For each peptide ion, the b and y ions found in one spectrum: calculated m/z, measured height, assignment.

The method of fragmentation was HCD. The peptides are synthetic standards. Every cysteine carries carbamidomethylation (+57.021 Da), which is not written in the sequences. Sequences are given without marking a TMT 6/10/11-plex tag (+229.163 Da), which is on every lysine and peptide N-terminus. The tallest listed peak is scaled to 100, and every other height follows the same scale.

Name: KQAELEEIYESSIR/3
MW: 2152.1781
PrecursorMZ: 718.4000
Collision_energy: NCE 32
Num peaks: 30
175.119 28 y1
288.203 4 y2
294.218 9 b1^2+
358.247 16 b2^2+
375.235 3 y3
393.766 18 b3^2+
458.287 67 b4^2+
462.267 29 y4
514.829 28 b5^2+
579.350 49 b6^2+
587.428 3 b1
591.310 12 y5
643.871 100 b7^2+
700.414 62 b8^2+
754.373 33 y6
781.945 20 b9^2+
786.524 1 b3
846.466 23 b10^2+
867.457 19 y7
889.982 6 b11^2+
933.498 3 b12^2+
990.041 8 b13^2+
996.500 17 y8
1028.651 2 b5
1125.542 15 y9
1238.626 12 y10
1286.736 4 b7
1367.669 6 y11
1438.706 4 y12
1566.765 3 y13

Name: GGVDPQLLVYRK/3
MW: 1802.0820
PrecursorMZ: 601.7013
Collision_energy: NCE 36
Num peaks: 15
287.192 2 b1
344.213 2 b2
376.276 12 y1
443.282 5 b3
558.308 64 b4
623.398 100 y8^2+
714.414 3 b11^2+
758.956 2 y11^2+
783.420 12 b6
794.509 3 y4
896.504 3 b7
907.593 2 y5
1009.588 2 b8
1020.677 1 y6
1245.788 3 y8

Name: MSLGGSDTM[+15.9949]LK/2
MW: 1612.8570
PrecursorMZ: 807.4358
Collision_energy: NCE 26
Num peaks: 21
361.211 51 b1
376.276 43 y1
448.243 29 b2
489.360 16 y2
561.327 42 b3
618.348 21 b4
627.334 3 y10^2+
636.395 6 y3
675.370 9 b5
737.443 63 y4
762.402 13 b6
852.470 6 y5
877.429 100 b7
939.502 5 y6
978.476 11 b8
996.523 10 y7
1053.545 39 y8
1125.512 9 b9
1166.629 12 y9
1238.596 16 b10
1253.661 28 y10

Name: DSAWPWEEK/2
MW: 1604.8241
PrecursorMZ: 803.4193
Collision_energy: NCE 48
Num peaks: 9
345.197 66 b1
376.276 23 y1
432.229 100 b2
503.266 62 b3
505.318 13 y2
634.361 9 y3
689.346 10 b4
820.440 4 y4
917.493 5 y5

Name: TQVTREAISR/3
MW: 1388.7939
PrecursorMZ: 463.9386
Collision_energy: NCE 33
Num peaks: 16
175.119 90 y1
262.151 20 y2
331.218 8 b1
375.235 20 y3
408.250 43 b5^2+
416.735 12 y7^2+
446.272 53 y4
459.276 88 b2
472.772 27 b6^2+
508.290 69 b7^2+
530.299 8 y9^2+
558.345 51 b3
564.832 84 b8^2+
575.315 59 y5
608.348 100 b9^2+
659.393 12 b4

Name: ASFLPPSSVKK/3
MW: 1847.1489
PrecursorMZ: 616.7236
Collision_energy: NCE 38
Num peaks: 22
301.207 14 b1
367.270 3 y2^2+
376.276 14 y1
388.239 15 b2
416.805 3 y3^2+
460.321 5 y4^2+
503.837 2 y5^2+
535.308 44 b3
552.363 17 y6^2+
600.889 100 y7^2+
648.392 57 b4
657.431 7 y8^2+
730.966 3 y9^2+
733.534 5 y2
736.948 3 b10^2+
745.445 2 b5
774.482 5 y10^2+
832.602 2 y3
919.634 2 y4
1006.666 4 y5
1103.719 11 y6
1200.772 15 y7

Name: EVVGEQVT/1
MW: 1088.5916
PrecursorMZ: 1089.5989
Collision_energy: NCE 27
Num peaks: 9
359.213 19 b1
458.281 40 b2
557.350 62 b3
614.371 19 b4
632.325 3 y6
731.393 3 y7
743.414 59 b5
871.472 88 b6
970.541 100 b7

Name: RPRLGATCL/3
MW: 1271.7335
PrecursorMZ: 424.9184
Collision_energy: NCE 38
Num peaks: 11
132.102 98 y1
193.639 20 b1^2+
292.133 30 y2
320.216 16 b3^2+
376.758 5 b4^2+
386.271 23 b1
405.269 45 b5^2+
440.788 82 b6^2+
491.311 100 b7^2+
571.327 5 b8^2+
887.477 5 y8

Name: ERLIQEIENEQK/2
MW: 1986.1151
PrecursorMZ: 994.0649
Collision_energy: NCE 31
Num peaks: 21
376.276 100 y1
504.334 89 y2
515.314 30 b2
633.377 26 y3
741.482 15 b4
747.420 65 y4
806.431 30 b11^2+
814.962 99 y11^2+
869.541 15 b5
876.462 38 y5
989.547 50 y6
998.583 44 b6
1111.667 20 b7
1118.589 14 y7
1240.710 80 b8
1246.648 26 y8
1354.753 22 b9
1359.732 19 y9
1472.816 14 y10
1483.795 56 b10
1611.854 19 b11

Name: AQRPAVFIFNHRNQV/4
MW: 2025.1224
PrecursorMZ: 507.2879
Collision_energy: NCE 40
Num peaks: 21
118.086 5 y1
293.187 11 b3^2+
301.207 10 b1
327.178 3 y5^2+
377.232 10 b5^2+
426.766 47 b6^2+
429.266 11 b2
500.301 100 b7^2+
516.289 11 y4
556.321 6 b12^3+
556.843 47 b8^2+
594.336 11 b13^3+
630.377 13 b9^2+
637.344 8 y10^2+
653.348 13 y5
687.398 14 b10^2+
755.928 3 b11^2+
767.391 12 y6
852.525 3 b6
914.459 6 y7
999.594 8 b7

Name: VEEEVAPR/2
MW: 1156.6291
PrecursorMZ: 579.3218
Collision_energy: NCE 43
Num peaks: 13
175.119 59 y1
272.172 58 y2
329.239 41 b1
343.209 23 y3
442.277 55 y4
458.281 31 b2
571.320 23 y5
587.324 41 b3
700.362 18 y6
716.366 100 b4
815.435 39 b5
829.405 18 y7
886.472 18 b6

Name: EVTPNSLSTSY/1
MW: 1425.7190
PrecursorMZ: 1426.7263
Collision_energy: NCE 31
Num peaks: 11
359.213 35 b1
458.281 53 b2
559.329 100 b3
770.425 23 b5
857.457 41 b6
868.405 20 y8
969.452 6 y9
970.541 39 b7
1057.573 27 b8
1158.620 14 b9
1245.652 12 b10